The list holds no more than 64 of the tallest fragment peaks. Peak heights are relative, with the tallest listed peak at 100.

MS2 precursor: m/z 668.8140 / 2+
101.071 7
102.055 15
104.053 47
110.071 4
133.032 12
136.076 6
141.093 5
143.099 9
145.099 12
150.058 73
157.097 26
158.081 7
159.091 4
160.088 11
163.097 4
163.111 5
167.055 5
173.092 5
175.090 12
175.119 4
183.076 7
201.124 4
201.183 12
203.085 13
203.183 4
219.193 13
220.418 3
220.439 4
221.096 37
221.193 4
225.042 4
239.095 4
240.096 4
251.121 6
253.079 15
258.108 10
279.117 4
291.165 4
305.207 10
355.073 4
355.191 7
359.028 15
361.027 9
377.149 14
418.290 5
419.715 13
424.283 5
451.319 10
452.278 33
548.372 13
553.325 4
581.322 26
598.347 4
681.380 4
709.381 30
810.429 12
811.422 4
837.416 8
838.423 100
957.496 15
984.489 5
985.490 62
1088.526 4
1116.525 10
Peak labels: 838.423 is b4+ | 150.058 is y1+ | 985.490 is b5+ | 104.053 is imm(M) | 221.096 is y2+ | 452.278 is b1+ | 709.381 is b3+ | 581.322 is b2+ | 957.496 is a5+ | 102.055 is imm(E) | 203.085 is y2-H2O+ | 810.429 is a4+ | 1116.525 is b6+ | 258.108 is internal-EQ | 101.071 is imm(Q) | 251.121 is internal-FM-CO | 424.283 is a1+ | 240.096 is internal-EQ-H2O | 553.325 is a2+ | 279.117 is internal-FM | 681.380 is a3+
Assignment: [+304.2054]-FEQEFMAM (confidence 99%)
Modifications: an iTRAQ 8-plex tag on the N-terminus; Elemental formula: C53[13C]7H89N12[15N]O17S2; Calculated monoisotopic mass: 1335.6146 Da; Error: -0.9 ppm; Intensity explained: 61%; Precursor neutral mass: 1335.613 Da; Specificity: one end was not made by the enzyme

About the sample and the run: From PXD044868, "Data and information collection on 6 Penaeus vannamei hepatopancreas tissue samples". The sample was prepared from Penaeus vannamei. Sample details: material: hepatopancreas; treatment: white spot syndrome virus infection; time: 12 h post infection. Proteins were proteolysed with trypsin. The mass spectrometer was Q Exactive HF.